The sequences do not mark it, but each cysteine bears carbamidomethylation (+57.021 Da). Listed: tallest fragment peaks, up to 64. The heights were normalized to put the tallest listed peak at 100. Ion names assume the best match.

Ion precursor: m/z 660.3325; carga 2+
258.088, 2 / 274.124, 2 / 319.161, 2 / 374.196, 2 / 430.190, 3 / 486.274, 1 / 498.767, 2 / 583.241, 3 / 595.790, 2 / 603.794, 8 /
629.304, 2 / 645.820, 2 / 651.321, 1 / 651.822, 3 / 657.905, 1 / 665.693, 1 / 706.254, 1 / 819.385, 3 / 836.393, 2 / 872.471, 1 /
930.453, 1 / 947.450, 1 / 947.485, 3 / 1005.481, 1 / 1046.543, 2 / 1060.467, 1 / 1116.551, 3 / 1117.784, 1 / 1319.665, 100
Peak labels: {"prec": 1319.67, "y10^2+": 603.79, "y8": 947.49, "b9": 1116.55, "prec-NH3^2+": 651.82, "y4-H2O": 430.19, "y3": 319.16, "b2": 274.12, "y9": 1046.54, "prec-H2O^2+": 651.32, "y8-NH3": 930.45, "b4": 486.27, "b7": 872.47}
Call: ICVIERTEDGK (prob. 95%)
Modified residues: only the fixed ones | Chemical formula: C54H94N16O20S | Theoretical neutral mass: 1318.6551 Da | Precursor error: -3.5 ppm | Explained intensity: 82% | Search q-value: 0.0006 | Protein match: Polyphosphate kinase (ppk, A0A1M5IBI1) | Protein positions: 434-444 | Organism: Flavobacterium johnsoniae | Observed mass: 1318.650 Da

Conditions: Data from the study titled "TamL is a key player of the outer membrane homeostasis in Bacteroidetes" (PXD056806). The sample was sourced from Flavobacterium johnsoniae. Proteins were digested with trypsin. Acquisition instrument: timsTOF Pro.